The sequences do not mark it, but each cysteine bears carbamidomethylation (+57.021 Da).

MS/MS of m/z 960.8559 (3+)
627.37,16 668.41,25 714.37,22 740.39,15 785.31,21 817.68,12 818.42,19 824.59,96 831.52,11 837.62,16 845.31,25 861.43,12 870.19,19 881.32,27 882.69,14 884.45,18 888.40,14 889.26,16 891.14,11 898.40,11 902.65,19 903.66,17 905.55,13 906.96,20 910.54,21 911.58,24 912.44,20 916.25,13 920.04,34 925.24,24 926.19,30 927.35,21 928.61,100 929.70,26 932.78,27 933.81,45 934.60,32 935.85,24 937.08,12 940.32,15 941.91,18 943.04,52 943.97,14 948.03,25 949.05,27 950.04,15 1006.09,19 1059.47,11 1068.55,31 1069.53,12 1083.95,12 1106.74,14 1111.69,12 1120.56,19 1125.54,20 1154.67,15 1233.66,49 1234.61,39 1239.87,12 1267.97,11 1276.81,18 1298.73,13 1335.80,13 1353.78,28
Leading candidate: TVQPFSPLSYLPAGSPLGPSVASPELIR (prob. 90%)
Mods: none; Formula: C133H210N32O39; Monoisotopic mass: 2879.5433 Da; Mass error: +0.9 ppm; Precursor neutral mass: 2879.546 Da
Fragment ions: 627.37 [y5], 714.37 [y6], 740.39 [y15²⁺ or b7-NH3], 785.31 [y7], 824.59 [y17²⁺], 884.45 [y8], 906.96 [b18²⁺], 1006.09 [y20²⁺], 1068.55 [y10], 1069.53 [y10 13C], 1083.95 [b22²⁺], 1120.56 [b10], 1125.54 [y11], 1154.67 [y23²⁺], 1233.66 [b11], 1234.61 [b11 13C], 1276.81 [y25²⁺], 1335.80 [y13], 1353.78 [b27²⁺]

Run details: Protein cleavage by trypsin. For these spectra the fragmentation method was CID. Expect fragment mass errors of up to 0.5 m/z.